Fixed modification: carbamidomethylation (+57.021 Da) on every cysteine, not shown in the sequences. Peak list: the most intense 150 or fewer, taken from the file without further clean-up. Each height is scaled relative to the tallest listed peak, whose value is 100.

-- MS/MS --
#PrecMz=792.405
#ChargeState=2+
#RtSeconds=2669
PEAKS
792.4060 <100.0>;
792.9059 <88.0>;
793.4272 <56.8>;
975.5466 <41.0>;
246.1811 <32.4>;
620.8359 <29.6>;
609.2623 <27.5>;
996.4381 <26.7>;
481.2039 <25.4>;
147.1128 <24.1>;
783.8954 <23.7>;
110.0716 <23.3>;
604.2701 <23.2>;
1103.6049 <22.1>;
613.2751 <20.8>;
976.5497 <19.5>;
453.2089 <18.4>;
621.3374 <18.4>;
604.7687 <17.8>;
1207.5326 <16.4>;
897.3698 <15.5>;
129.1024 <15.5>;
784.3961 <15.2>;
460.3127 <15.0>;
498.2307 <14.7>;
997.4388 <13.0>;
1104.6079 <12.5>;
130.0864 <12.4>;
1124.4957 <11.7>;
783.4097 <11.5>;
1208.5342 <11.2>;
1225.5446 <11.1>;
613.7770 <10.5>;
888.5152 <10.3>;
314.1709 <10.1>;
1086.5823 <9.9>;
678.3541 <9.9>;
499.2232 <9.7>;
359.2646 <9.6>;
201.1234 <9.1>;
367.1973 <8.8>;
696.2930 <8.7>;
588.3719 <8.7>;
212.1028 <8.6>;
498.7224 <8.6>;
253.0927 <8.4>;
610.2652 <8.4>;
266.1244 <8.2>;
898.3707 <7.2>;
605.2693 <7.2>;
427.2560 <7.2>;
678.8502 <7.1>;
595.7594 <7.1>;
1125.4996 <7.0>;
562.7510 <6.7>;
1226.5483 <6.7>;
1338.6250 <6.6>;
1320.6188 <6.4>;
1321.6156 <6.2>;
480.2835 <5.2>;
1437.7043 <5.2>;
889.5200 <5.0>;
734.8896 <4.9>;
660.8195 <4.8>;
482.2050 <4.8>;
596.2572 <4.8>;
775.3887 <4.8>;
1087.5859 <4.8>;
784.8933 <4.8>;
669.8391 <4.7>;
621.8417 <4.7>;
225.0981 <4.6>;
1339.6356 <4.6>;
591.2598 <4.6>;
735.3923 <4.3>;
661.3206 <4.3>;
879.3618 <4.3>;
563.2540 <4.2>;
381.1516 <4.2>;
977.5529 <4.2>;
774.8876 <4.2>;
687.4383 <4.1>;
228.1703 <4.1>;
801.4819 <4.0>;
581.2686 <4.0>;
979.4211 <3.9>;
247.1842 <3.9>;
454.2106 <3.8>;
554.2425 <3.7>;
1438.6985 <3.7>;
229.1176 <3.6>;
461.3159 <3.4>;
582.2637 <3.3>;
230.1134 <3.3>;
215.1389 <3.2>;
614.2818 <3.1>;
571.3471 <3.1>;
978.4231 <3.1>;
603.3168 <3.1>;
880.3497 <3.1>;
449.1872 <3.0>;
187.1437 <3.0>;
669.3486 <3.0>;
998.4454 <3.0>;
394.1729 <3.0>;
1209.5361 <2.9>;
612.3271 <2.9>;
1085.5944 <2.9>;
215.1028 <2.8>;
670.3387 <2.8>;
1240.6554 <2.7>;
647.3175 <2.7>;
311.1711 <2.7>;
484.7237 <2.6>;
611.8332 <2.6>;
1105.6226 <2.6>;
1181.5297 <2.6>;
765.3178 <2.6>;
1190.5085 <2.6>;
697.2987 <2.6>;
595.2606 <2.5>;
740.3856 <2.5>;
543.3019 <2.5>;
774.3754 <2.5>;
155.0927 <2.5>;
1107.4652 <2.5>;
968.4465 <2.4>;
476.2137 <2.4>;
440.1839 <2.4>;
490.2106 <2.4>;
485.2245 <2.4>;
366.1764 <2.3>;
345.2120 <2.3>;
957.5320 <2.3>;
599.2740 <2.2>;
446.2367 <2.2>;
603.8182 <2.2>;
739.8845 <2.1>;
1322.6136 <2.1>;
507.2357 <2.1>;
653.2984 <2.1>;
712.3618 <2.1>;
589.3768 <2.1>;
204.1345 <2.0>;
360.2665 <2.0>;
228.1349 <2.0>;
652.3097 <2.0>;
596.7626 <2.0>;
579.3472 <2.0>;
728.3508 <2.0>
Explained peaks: y1 +K at 147.1128, y2 +V at 246.1811, y3 +I at 359.2646, y4 +T at 460.3127, y5 +Q at 588.3719, y6 +V at 687.4383, y7 +N at 801.4819, y8 +S at 888.5152, y9 +S at 975.5466, y10 +Q at 1103.6049, y11 +H at 1240.6554, y11^2+ at 620.8359, y12^2+ +D at 678.3541, y13^2+ +L at 734.8896, b2 +DL at 229.1176, b4 +DH at 481.2039, b5 +Q at 609.2623, b6 +S at 696.2930, b8 +SN at 897.3698, b8^2+ at 449.1872, b9 +V at 996.4381, b9^2+ at 498.7224, b10 +Q at 1124.4957, b10^2+ at 562.7510, b11 +T at 1225.5446, b11^2+ at 613.2751, b12 +I at 1338.6250, b13 +V at 1437.7043, y1-H2O at 129.1024, y1-NH3 at 130.0864, y2-H2O at 228.1703, y5-NH3 at 571.3471, y9-H2O at 957.5320, y10-H2O at 1085.5944, y10-NH3 at 1086.5823, y10-H2O^2+ at 543.3019, y11-H2O^2+ at 611.8332, y11-NH3^2+ at 612.3271, y12-H2O^2+ at 669.3486, y12-NH3^2+ at 669.8391, b7-H2O at 765.3178, b8-H2O at 879.3618, b8-NH3 at 880.3497, b8-H2O^2+ at 440.1839, b9-H2O at 978.4231, b9-NH3^2+ at 490.2106, b10-NH3 at 1107.4652, b10-NH3^2+ at 554.2425, b11-H2O at 1207.5326, b11-H2O^2+ at 604.2701, b12-H2O at 1320.6188, a2 at 201.1234, a4 at 453.2089, a5 at 581.2686, a9 at 968.4465, p-NH3^2+ at 783.8954, p^2+ at 792.4060, internal-TI-CO at 187.1437, internal-QT-H2O at 212.1028, internal-TI at 215.1389, internal-DH-CO at 225.0981, internal-VQ at 228.1349, internal-QT at 230.1134, internal-DH at 253.0927, internal-HQ at 266.1244, internal-LDH at 366.1764, internal-DHQ at 381.1516, H immonium at 110.0716, y2 isotope at 247.1842, y3 isotope at 360.2665, a4 isotope at 454.2106, y4 isotope at 461.3159, b4 isotope at 482.2050, b9^2+ isotope at 499.2232, b10^2+ isotope at 563.2540, y5 isotope at 589.3768, b11-H2O^2+ isotope at 604.7687, b11-H2O^2+ 2nd isotope at 605.2693, b5 isotope at 610.2652, b11^2+ isotope at 613.7770, b11^2+ 2nd isotope at 614.2818, y11^2+ isotope at 621.3374, y11^2+ 2nd isotope at 621.8417, y12-NH3^2+ isotope at 670.3387, y12^2+ isotope at 678.8502, b6 isotope at 697.2987, y13^2+ isotope at 735.3923, p-NH3^2+ isotope at 784.3961, p-NH3^2+ 2nd isotope at 784.8933, p^2+ isotope at 792.9059, y8 isotope at 889.5200, b8 isotope at 898.3707, y9 isotope at 976.5497, y9 2nd isotope at 977.5529, b9 isotope at 997.4388, b9 2nd isotope at 998.4454, y10-NH3 isotope at 1087.5859, y10 isotope at 1104.6079, b10 isotope at 1125.4996, b11-H2O isotope at 1208.5342, b11-H2O 2nd isotope at 1209.5361, b11 isotope at 1226.5483, b12-H2O isotope at 1321.6156, b12-H2O 2nd isotope at 1322.6136, b12 isotope at 1339.6356, b13 isotope at 1438.6985
Top candidate: DLDHQSSNVQTIVK (0.99)
Chemical formula: C66H110N20O25
Matched intensity: 83%
Protein: Alpha amylase, catalytic domain protein (PBR_0328, D8DXX9)
Species: Segatella baroniae
Observed mass: 1582.795 Da
Order taken from the database: none

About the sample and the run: Species of origin: Segatella baroniae B14. Experimental condition: strain: B14; material: cells; medium: M2-B. The protease used was trypsin. Fragmentation by HCD; spectra measured on Q Exactive HF.